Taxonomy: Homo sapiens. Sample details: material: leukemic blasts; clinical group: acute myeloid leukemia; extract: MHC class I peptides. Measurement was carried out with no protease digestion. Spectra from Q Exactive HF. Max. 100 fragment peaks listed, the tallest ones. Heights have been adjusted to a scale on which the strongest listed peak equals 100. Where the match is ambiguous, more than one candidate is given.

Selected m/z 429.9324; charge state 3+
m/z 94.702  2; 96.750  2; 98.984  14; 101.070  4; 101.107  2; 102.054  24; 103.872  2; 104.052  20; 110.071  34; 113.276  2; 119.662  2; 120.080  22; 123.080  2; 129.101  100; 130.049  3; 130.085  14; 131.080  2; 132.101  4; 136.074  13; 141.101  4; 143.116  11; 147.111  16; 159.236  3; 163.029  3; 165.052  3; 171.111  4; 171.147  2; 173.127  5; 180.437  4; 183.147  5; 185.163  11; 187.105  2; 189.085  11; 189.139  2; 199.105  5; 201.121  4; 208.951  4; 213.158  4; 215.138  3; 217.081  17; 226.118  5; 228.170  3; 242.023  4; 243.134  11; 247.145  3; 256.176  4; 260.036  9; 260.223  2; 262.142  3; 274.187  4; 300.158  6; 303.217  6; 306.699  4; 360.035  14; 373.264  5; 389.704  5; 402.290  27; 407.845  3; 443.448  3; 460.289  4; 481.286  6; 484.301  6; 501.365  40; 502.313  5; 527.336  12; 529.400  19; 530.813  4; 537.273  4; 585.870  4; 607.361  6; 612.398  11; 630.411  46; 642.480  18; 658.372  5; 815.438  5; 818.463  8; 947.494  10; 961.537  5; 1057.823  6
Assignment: KVLEGMEVVRK
Match confidence: 99%
Modified residues: none; Elemental formula: C56H102N16O16S; Calculated monoisotopic mass: 1286.7380 Da; Precursor mass error: +28.9 ppm; Backbone bonds with an ion: 9 of 10; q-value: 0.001; Protein: Peptidyl-prolyl cis-trans isomerase B (PPIB, P23284); Residues: 171-181; Protein's organism: Homo sapiens; Precursor neutral mass: 1286.775 Da; Residues the ladder does not order: K1-V2
Peak annotations: 101.107 a1, 102.054 imm. E, 104.052 imm. M, 130.085 y1-NH3, 147.111 y1, 228.170 b2, 300.158 int(LEG), 303.217 y2, 306.699 y5-H2O++, 402.290 y3, 484.301 int(EVVR), 501.365 y4, 527.336 b5, 530.813 y9++, 612.398 y5-H2O, 630.411 y5, 658.372 b6, 818.463 y7, 947.494 y8